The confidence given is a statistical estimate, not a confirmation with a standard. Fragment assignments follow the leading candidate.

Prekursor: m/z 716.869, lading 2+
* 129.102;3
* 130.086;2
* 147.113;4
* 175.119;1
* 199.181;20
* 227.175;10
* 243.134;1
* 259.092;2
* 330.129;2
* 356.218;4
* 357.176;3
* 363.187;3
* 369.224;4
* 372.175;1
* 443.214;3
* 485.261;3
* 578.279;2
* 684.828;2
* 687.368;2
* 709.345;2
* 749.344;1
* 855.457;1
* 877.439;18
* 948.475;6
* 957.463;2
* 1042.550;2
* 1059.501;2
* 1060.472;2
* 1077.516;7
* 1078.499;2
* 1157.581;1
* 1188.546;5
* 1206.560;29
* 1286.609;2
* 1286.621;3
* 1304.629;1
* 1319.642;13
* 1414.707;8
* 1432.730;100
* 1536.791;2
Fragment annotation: none
Proposed peptides: unidentified

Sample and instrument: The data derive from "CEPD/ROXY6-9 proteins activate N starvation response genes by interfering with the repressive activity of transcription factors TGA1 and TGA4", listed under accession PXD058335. Organism(s): Arabidopsis thaliana. Recorded for this sample: strain: Col-0; material: root; treatment: biotin 150 µM, 1 h; extract: streptavidin pull-down of biotinylated proteins. Proteins were subjected to digestion with trypsin. Measurements were performed with Q Exactive HF as the instrument. Charge deconvolution was applied to those fragments whose charge was readable.